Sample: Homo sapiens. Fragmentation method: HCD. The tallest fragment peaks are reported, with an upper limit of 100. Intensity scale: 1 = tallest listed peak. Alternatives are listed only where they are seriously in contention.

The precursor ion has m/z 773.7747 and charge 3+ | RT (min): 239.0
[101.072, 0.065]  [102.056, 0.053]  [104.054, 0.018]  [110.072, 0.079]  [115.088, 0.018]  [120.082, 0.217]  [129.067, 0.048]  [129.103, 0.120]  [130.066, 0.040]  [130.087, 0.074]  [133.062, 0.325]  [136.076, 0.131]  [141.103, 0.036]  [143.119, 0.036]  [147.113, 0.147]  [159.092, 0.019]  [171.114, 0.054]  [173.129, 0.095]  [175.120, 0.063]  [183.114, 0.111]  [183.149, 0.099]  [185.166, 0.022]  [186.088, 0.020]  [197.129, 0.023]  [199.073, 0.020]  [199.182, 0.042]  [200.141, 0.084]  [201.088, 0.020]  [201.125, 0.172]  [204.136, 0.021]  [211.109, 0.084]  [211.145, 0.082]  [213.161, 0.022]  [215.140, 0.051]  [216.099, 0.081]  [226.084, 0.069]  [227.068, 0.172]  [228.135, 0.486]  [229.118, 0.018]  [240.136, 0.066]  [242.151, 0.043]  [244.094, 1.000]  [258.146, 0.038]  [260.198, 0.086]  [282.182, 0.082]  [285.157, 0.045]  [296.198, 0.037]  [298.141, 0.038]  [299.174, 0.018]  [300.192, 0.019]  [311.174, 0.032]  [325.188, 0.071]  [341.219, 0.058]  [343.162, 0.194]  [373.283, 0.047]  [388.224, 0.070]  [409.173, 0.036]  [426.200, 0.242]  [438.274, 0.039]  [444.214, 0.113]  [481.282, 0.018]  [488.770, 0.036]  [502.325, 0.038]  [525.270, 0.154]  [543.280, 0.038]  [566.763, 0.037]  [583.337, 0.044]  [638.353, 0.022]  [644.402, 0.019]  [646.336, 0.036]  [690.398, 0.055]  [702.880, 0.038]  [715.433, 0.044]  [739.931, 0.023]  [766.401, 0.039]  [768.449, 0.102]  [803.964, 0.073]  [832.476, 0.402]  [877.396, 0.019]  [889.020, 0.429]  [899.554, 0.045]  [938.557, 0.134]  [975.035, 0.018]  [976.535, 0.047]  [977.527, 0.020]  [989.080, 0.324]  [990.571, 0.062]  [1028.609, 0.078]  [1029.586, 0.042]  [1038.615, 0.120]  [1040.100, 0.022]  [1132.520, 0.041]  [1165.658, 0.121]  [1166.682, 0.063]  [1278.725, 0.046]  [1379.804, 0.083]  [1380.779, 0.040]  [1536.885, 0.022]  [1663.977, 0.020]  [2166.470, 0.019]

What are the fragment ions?
m/z 101.072: imm(Q)
m/z 102.056: imm(E)
m/z 110.072: imm(H)
m/z 129.067: internal-GA
m/z 129.103: y1-H2O
m/z 130.087: y1-NH3
m/z 143.119: internal-IG-CO
m/z 147.113: y1
m/z 171.114: internal-IG
m/z 173.129: internal-VT-CO
m/z 183.114: internal-VT-H2O
m/z 185.166: internal-VI-CO
m/z 186.088: internal-GAG
m/z 197.129: internal-TL-H2O
m/z 200.141: internal-QV-CO
m/z 201.088: internal-EA
m/z 201.125: internal-VT
m/z 213.161: internal-VI
m/z 215.140: internal-TL
m/z 216.099: a2
m/z 226.084: b2-H2O
m/z 227.068: b2-NH3
m/z 228.135: internal-QV
m/z 240.136: internal-GVT-H2O
m/z 242.151: internal-IGA
m/z 244.094: b2
m/z 258.146: internal-GVT
m/z 260.198: y2
m/z 282.182: internal-VTV-H2O
m/z 285.157: internal-GAGV
m/z 299.174: internal-IGAG
m/z 300.192: internal-VTV
m/z 341.219: internal-VIGA
m/z 343.162: b3
m/z 373.283: y3
m/z 426.200: b4-H2O
m/z 444.214: b4
m/z 502.325: y4
m/z 525.270: b5-H2O
m/z 543.280: b5
m/z 583.337: y11(2+)
m/z 638.353: b6-H2O
m/z 644.402: y6
m/z 690.398: y13(2+)
m/z 715.433: y7
m/z 739.931: y14(2+)
m/z 766.401: b8-H2O
m/z 768.449: y15(2+)
m/z 803.964: y16(2+)
m/z 832.476: y17(2+)
m/z 889.020: y18(2+)
m/z 899.554: y9
m/z 938.557: y19(2+)
m/z 989.080: y20(2+)
m/z 1028.609: y10
m/z 1038.615: y21(2+)
m/z 1165.658: y11
m/z 1379.804: y13

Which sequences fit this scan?
DQVTVIGAGVTLHEALAAAELLK [almost certain]

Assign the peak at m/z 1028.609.
The ion at m/z 1028.609 is y10, corresponding to the last 10 residues (EALAAAELLK), charge 1+.

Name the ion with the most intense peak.
The identity of the m/z 244.094 peak is b2: the first 2 residues (DQ), charge 1+.